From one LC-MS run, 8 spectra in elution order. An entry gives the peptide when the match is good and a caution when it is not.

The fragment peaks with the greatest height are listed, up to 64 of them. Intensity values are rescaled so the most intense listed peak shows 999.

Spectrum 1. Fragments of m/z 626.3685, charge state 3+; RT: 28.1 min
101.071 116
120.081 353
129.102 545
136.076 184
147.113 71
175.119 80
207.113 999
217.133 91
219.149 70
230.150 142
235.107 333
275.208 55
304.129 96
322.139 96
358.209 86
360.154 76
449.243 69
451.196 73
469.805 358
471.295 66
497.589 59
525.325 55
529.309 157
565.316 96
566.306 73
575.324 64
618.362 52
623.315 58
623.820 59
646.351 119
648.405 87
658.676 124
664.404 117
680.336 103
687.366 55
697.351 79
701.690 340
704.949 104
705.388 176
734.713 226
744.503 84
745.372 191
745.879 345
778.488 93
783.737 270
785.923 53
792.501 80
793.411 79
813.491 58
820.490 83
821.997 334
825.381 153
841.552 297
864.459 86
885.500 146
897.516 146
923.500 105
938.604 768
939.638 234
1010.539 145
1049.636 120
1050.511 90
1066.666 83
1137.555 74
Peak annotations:
147.113,y1 +K
275.208,y2 +K
744.503,y7
841.552,y8 +P
938.604,y9 +P
469.805,y9^2+
1066.666,y10 +Q
648.405,y12^2+ +TK
704.949,y13^2+ +I
778.488,y14^2+ +F
821.997,y15^2+ +S
235.107,b2 +SF
322.139,b3 +S
129.102,y1-18
1049.636,y10-17
525.325,y10-17^2+
813.491,y15-17^2+
304.129,b3-18
451.196,b4-18
207.113,a2
230.150,internal-TK
358.209,internal-TKQ
471.295,internal-ITKQ
101.071,immonium Q
120.081,immonium F
Match: SFSFITKQPPGSVLLKK (very high)

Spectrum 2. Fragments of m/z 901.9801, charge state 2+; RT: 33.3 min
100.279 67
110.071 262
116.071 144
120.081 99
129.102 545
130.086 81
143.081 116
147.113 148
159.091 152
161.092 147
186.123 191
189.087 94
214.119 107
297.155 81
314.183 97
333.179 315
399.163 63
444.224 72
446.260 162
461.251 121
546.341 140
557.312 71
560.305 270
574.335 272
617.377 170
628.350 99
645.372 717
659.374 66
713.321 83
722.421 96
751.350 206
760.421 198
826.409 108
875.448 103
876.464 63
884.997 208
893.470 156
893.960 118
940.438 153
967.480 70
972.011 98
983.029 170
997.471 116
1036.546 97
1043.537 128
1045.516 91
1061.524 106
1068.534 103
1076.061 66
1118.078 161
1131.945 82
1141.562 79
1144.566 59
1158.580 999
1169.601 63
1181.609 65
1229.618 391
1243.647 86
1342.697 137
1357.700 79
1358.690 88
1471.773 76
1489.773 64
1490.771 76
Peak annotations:
147.113,y1 +K
333.179,y3 +GE
446.260,y4 +I
560.305,y5 +N
659.374,y6 +V
760.421,y7 +T
875.448,y8 +D
1061.524,y9 +W
1158.580,y10 +P
1229.618,y11 +A
1342.697,y12 +L
1489.773,y13 +F
186.123,b2 +KG
314.183,b3 +Q
461.251,b4 +F
574.335,b5 +L
645.372,b6 +A
1043.537,b9 +PWD
1243.647,b11 +TV
1357.700,b12 +N
129.102,y1-18
130.086,y1-17
1141.562,y10-17
297.155,b3-17
444.224,b4-17
557.312,b5-17
628.350,b6-17
546.341,a5
617.377,a6
893.470,precursor-17^2+
214.119,internal-VN
399.163,internal-PWD
713.321,internal-PWDTVN
120.081,immonium F
159.091,immonium W
1490.771,y13 isotope
Match: KGQFLAPWDTVNIGEK (very high)

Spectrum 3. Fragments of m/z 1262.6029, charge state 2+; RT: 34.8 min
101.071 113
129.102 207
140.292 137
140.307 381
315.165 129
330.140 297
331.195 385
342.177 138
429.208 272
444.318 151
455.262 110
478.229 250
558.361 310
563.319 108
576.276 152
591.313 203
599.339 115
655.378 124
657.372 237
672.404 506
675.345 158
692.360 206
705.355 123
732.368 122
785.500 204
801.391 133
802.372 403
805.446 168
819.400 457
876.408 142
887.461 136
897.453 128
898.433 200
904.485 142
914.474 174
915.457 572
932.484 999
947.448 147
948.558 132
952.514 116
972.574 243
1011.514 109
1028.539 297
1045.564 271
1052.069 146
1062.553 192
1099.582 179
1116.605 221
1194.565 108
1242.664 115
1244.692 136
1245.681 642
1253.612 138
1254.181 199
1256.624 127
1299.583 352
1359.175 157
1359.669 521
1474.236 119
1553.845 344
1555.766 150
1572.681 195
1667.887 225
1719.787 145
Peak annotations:
1299.583,y11
1572.681,y14 +GSE
692.360,b6
805.446,b7 +L
952.514,b8 +F
Match: ITADKYLFGSEPGSLEYEDSFR (low)
Probable second peptide in the scan: SNQVFVYTKPGMDITPTVMKELNKDAPEGFDPSK/3 at m/z 1261.96, with b3 330.140, y3 331.195, b4 429.208, b5 576.276, b6 675.345, y8 876.408, y9 947.448

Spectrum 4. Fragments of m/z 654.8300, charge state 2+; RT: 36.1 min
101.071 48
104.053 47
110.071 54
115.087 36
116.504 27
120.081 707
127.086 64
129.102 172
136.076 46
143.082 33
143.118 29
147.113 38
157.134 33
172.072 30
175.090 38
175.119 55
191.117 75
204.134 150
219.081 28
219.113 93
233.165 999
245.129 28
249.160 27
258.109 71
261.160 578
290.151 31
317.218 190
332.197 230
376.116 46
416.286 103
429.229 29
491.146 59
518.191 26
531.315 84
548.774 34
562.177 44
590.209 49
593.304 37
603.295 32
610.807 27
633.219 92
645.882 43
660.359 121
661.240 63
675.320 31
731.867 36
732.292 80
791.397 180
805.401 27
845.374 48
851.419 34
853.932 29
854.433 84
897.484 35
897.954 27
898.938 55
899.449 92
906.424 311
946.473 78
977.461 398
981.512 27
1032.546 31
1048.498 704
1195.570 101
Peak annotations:
147.113,y1 +K
204.134,y2 +G
317.218,y3 +L
416.286,y4 +V
531.315,y5 +D
660.359,y6 +E
791.397,y7 +M
906.424,y8 +D
977.461,y9 +A
1048.498,y10 +A
1195.570,y11 +F
261.160,b2 +LF
332.197,b3 +A
129.102,y1-18
233.165,a2
115.087,internal-AA-28
143.082,internal-AA
191.117,internal-FA-28
219.113,internal-FA
258.109,internal-AAD
290.151,internal-FAA
376.116,internal-DME
491.146,internal-DMED
104.053,immonium M
120.081,immonium F
Match: LFAADMEDVLGK (very high)

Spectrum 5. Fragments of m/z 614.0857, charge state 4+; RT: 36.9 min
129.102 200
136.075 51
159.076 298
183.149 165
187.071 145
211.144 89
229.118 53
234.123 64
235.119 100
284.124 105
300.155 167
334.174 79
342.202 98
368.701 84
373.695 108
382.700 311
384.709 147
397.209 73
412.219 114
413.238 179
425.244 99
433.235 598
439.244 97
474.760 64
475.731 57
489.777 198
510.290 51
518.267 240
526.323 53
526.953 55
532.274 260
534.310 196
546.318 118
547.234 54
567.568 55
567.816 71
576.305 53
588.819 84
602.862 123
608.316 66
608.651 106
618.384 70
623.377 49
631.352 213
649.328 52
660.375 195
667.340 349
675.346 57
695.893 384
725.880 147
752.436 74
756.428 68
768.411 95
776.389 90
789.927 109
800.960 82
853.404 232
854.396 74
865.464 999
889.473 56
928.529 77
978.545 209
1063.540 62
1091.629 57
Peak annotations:
518.267,y5
631.352,y6 +L
768.411,y7 +H
384.709,y7^2+
865.464,y8 +P
433.235,y8^2+
978.545,y9 +L
489.777,y9^2+
1091.629,y10 +I
546.318,y10^2+
602.862,y11^2+ +L
660.375,y12^2+ +D
695.893,y13^2+ +A
752.436,y14^2+ +I
800.960,y15^2+ +P
534.310,y15^3+
928.529,y18^2+ +PSA
756.428,y22^3+
567.568,y22^4+
187.071,b2 +DA
284.124,b3 +P
853.404,b9
475.731,b10^2+ +P
1063.540,b11 +I
532.274,b11^2+
159.076,a2
183.149,internal-PI-28
211.144,internal-PI
229.118,internal-DL
235.119,internal-PH
300.155,internal-IAD
342.202,internal-DLI
397.209,internal-PIAD
412.219,internal-PGEK
413.238,internal-IADL
510.290,internal-PIADL
623.377,internal-PIADLI
567.816,y22^4+ isotope
Match: DAPGEKPSAPIADLILPHLGANTR (very high)

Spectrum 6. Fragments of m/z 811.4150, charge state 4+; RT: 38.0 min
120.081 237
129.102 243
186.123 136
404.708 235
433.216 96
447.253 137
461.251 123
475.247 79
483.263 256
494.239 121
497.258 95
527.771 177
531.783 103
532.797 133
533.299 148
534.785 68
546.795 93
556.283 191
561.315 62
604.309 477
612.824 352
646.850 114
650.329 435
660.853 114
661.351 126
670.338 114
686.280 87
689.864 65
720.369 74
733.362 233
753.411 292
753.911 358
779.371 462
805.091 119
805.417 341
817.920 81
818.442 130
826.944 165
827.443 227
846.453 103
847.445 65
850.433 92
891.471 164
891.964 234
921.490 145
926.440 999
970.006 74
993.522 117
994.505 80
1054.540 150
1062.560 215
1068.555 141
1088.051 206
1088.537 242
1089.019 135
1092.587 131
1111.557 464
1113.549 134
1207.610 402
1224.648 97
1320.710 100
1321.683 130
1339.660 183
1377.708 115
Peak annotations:
483.263,y8^2+
1062.560,y9 +P
531.783,y9^2+
1088.051,y19^2+
475.247,b4
404.708,b7^2+ +LYG
921.490,b8 +L
461.251,b8^2+
1068.555,b9 +F
534.785,b9^2+
129.102,y1-18
818.442,y7-18
120.081,immonium F
Match: HISHLYGLFPGTEWDVLNTPEYAEAVRK (low)
Probable second peptide in the scan: RFEKGDIFVDLGKFEGVMTSR/3 at m/z 811.09, with b3 433.216, y4 494.239, b4 561.315, y6 650.329, b6 733.362, y7 779.371, y8 926.440, b8 993.522, y9 1054.540, b9 1092.587, y10 1111.557, b10 1207.610, y11 1224.648, y12 1339.660, b12 1377.708

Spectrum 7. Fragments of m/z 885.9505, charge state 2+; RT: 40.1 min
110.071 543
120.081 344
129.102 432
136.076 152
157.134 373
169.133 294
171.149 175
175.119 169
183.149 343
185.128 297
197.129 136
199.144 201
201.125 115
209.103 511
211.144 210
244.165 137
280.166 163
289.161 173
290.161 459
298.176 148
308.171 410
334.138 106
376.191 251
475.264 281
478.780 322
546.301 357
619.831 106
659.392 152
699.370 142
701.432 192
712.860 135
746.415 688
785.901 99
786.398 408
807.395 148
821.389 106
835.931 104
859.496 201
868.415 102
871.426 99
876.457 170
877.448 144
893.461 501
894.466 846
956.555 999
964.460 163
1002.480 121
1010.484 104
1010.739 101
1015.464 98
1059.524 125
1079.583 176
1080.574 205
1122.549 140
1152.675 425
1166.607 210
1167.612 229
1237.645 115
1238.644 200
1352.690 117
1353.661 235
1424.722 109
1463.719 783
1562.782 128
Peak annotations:
175.119,y1 +R
807.395,y6
1122.549,y9 +SID
1463.719,y12 +PML
1562.782,y13 +V
209.103,b2 +HA
308.171,b3 +V
290.161,b3-18
110.071,immonium H
120.081,immonium F
Match: HAVPMLSIDDIFEQR (high)

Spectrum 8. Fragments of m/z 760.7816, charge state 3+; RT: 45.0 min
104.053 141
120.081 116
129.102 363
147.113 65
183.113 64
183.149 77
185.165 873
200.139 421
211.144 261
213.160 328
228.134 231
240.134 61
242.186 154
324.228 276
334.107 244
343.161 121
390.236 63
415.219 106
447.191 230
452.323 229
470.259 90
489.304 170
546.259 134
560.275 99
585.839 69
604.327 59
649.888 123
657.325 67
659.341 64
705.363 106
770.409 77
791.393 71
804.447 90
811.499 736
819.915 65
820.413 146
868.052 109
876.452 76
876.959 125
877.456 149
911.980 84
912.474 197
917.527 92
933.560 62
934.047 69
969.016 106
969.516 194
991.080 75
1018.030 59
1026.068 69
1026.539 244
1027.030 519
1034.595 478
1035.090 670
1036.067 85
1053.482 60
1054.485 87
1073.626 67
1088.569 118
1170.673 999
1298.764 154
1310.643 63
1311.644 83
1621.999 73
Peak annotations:
147.113,y1 +K
390.236,y4 +GSV
489.304,y5 +V
604.327,y6 +D
804.447,y8 +VT
917.527,y9 +L
1073.626,y11 +GV
1170.673,y12 +P
585.839,y12^2+
1298.764,y13 +K
649.888,y13^2+
1621.999,y16 +PLL
811.499,y16^2+
868.052,y17^2+ +L
933.560,y18^2+ +M
991.080,y19^2+ +D
1034.595,y20^2+ +S
213.160,b2 +LV
415.219,b4 +SD
546.259,b5 +M
659.341,b6 +L
129.102,y1-18
1026.068,y20-17^2+
185.165,a2
183.149,internal-LP-28
211.144,internal-LP
242.186,internal-LK
324.228,internal-LPL
334.107,internal-SDM
447.191,internal-SDML
452.323,internal-PLLK
104.053,immonium M
1035.090,y20^2+ isotope
Match: LVSDMLPLLKPGVLVTDVGSVK (very high)

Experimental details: The biological source of the sample is Akkermansia muciniphila ATCC BAA-835. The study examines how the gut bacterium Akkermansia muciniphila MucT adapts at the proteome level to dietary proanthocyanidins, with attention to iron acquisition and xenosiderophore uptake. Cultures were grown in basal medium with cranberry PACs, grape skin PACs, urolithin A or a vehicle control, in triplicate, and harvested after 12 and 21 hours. Sample details: strain: MucT (ATCC BAA-835); material: cells; medium: basal medium; treatment: vehicle control; time: 21 h. The digest was prepared with trypsin. The spectra come from Orbitrap Exploris 480, and fragmentation was by HCD.